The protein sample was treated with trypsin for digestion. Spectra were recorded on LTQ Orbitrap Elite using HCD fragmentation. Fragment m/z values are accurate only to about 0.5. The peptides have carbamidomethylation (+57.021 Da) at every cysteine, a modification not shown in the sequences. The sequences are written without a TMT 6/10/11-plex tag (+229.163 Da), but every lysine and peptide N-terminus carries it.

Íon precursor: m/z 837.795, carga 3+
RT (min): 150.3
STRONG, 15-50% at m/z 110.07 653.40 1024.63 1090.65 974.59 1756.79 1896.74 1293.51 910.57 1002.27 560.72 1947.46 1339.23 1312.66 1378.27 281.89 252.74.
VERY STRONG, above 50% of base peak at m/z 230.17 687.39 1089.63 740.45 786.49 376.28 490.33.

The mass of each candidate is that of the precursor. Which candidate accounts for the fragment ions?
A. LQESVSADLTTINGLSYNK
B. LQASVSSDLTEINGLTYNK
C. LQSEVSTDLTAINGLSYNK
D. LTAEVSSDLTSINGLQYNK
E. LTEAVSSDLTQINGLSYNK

Chosen: C (LQSEVSTDLTAINGLSYNK). Tally of matched b and y ions: 8 for A, 3 for B, 10 for C, 4 for D and 6 for E.

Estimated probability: 0.99
Ion assignments: 376.28 is y1 +K, 490.33 is y2 +N, 653.40 is y3 +Y, 740.45 is y4 +S, 910.57 is y6 +GL, 1024.63 is y7 +N, 687.39 is b4, 786.49 is b5 +V, 974.59 is b7 +ST, 1089.63 is b8 +D, 1090.65 is b8 13C